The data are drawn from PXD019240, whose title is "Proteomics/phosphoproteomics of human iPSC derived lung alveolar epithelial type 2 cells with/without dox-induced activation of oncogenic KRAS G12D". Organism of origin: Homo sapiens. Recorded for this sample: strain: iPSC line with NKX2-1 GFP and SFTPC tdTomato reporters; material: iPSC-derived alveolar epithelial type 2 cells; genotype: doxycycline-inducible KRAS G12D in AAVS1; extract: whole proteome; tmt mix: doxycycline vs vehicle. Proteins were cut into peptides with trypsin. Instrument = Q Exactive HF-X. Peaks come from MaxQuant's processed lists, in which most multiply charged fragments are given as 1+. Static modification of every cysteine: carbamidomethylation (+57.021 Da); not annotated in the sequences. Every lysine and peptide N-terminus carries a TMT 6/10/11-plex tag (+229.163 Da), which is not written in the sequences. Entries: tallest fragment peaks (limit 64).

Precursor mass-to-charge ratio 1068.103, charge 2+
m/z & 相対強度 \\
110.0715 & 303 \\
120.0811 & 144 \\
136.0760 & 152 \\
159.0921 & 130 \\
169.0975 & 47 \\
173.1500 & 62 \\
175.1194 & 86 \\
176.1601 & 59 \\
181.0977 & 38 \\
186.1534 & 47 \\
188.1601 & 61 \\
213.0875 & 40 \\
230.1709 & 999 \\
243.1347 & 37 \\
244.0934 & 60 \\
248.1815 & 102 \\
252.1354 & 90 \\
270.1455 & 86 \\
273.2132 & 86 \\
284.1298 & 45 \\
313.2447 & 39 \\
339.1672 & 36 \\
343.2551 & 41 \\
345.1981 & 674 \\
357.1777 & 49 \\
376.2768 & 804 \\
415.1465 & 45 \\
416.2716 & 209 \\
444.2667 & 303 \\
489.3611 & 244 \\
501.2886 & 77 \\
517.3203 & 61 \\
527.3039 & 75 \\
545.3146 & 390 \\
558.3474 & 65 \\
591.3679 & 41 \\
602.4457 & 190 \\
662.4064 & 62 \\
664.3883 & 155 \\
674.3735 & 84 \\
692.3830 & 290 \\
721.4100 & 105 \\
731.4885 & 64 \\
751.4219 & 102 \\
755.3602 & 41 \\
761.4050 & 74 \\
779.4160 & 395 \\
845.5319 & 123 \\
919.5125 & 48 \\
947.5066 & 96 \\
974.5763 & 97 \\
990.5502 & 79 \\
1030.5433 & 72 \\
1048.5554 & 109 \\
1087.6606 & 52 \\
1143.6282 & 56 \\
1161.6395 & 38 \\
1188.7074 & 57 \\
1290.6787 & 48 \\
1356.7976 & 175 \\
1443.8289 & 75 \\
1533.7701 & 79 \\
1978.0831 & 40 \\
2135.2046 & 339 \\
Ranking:
  DVTFSPATIENELIK, probability 99%
PTMs: only the fixed ones
Elemental formula: C91[13C]8H161N19[15N]2O30
Calculated monoisotopic mass: 2134.1927 Da
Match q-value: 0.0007
From protein: Mesencephalic astrocyte-derived neurotrophic factor (MANF, P55145)
Position in protein: 48-62
Precursor neutral mass: 2134.191 Da
Residues the ladder does not order: P6-A7
Peak annotations:
* 230.1709 = cleaved tag
* 376.2768 = y1+
* 345.1981 = b1+
* 779.4160 = b5+
* 545.3146 = b3+
* 2135.2046 = p+
* 444.2667 = b2+
* 692.3830 = b4+
* 489.3611 = y2+
* 416.2716 = a2+
* 602.4457 = y3+
* 1356.7976 = y10+
* 664.3883 = a4+
* 120.0811 = F immonium
* 845.5319 = y5+
* 1048.5554 = b8+
* 751.4219 = a5+
* 974.5763 = y6+
* 947.5066 = b7+
* 252.1354 = internal-PAT-H2O
* 270.1455 = internal-PAT
* 674.3735 = b4-H2O+
* 1533.7701 = b12+
* 1443.8289 = y11+
* 527.3039 = b3-H2O+
* 761.4050 = b5-H2O+
* 1030.5433 = b8-H2O+
* 731.4885 = y4+
* 517.3203 = a3+
* 244.0934 = internal-EN
* 1188.7074 = y8+
* 1143.6282 = b9-H2O+
* 1087.6606 = y7+
* 357.1777 = internal-IEN
* 919.5125 = a7+
* 1290.6787 = b10+
* 169.0975 = internal-PA
* 1161.6395 = b9+
* 243.1347 = internal-IE
* 339.1672 = internal-IEN-H2O